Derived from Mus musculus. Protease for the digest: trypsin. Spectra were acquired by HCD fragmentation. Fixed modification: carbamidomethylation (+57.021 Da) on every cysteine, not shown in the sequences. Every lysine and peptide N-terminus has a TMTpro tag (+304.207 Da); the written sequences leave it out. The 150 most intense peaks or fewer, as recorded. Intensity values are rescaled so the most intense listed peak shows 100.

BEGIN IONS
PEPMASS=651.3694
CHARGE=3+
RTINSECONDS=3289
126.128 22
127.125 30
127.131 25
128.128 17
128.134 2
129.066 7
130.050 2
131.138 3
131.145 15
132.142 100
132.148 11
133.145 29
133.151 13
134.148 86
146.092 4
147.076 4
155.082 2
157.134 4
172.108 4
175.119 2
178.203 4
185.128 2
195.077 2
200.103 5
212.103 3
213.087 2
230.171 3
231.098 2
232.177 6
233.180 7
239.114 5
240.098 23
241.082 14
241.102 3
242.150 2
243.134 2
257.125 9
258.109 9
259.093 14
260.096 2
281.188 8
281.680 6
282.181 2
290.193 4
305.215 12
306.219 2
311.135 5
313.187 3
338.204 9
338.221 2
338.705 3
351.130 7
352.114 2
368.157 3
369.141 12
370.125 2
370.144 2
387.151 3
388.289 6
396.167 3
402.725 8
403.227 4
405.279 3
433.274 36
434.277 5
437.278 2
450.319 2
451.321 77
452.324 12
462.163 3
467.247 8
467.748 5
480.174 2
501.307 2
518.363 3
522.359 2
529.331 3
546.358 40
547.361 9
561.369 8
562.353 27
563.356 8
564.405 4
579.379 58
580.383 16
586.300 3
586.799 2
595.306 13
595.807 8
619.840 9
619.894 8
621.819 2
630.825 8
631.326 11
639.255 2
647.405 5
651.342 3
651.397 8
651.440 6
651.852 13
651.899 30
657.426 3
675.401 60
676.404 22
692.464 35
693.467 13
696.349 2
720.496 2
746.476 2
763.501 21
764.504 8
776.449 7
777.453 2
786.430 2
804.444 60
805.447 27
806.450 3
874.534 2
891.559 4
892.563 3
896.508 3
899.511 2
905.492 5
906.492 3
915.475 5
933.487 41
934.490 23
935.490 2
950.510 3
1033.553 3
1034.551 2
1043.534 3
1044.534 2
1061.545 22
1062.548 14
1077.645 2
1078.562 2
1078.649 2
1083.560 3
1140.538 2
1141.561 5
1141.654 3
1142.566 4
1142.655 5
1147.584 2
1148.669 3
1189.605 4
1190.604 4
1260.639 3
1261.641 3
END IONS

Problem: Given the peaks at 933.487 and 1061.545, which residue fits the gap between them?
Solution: Taking the difference yields 128.058, in agreement with glutamine (Q), residue mass 128.059.

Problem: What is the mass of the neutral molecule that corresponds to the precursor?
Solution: The neutral mass is 1951.086 Da, from (m/z − 1.00728) × 3.

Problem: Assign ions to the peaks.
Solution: y1 (451.32); y2 (579.38); y2^2 (290.19); y3 (692.46); y4 (763.50); y5 (891.56); y7 (1148.67); b1 (433.27); b2 (546.36); b3 (675.40); b4 (804.44); b5 (933.49); b6 (1061.55); b7 (1189.61); b8 (1260.64); y2-H2O (561.37); y2-NH3 (562.35); y2-NH3^2 (281.68); y3-NH3^2 (338.22); y4-NH3 (746.48); y5-NH3 (874.53); b2-NH3 (529.33); b4-H2O (786.43); b5-H2O (915.48); b6-H2O (1043.53); a1 (405.28); a2 (518.36); a3 (647.41); a4 (776.45); a5 (905.49); a6 (1033.55); internal AL-CO (157.13); internal QA-CO (172.11); internal AL (185.13); internal QA (200.10); internal EE-CO (231.10); internal EQ-H2O (240.10); internal EE-H2O (241.08); internal LQ (242.15); internal LE (243.13); internal QQ (257.13); internal EQ (258.11); internal EE (259.09); internal QAL (313.19); internal EEQ-H2O (369.14); internal EEQ (387.15); whole tag (305.22); tag reporter (126.13); tag reporter (127.13); tag reporter (127.13); tag reporter (128.13); tag reporter (128.13); tag reporter (131.14); tag reporter (131.15); tag reporter (132.14); tag reporter (132.15); tag reporter (133.15); tag reporter (133.15); tag reporter (134.15); internal EQ-H2O 13C (241.10); internal EE 13C (260.10); y2-NH3^2 13C (282.18); whole tag 13C (306.22); internal EEQ-H2O 13C (370.14); b1 13C (434.28); y1 13C (452.32); b2 13C (547.36); y2-NH3 13C (563.36); y2 13C (580.38); b3 13C (676.40); y3 13C (693.47); y4 13C (764.50); a4 13C (777.45); b4 13C (805.45); b4 13C2 (806.45); y5 13C (892.56); a5 13C (906.49); b5 13C (934.49); b5 13C2 (935.49); a6 13C (1034.55); b6-H2O 13C (1044.53); b6 13C (1062.55); b7 13C (1190.60); b8 13C (1261.64)

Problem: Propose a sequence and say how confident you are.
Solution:
1. QLEEEQQALQK, 99%

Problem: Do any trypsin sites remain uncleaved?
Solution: None.

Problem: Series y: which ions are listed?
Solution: y1, y2, y3, y4, y5 and y7.

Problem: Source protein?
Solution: Tropomyosin beta chain (Tpm2, P58774), residues 38 to 48.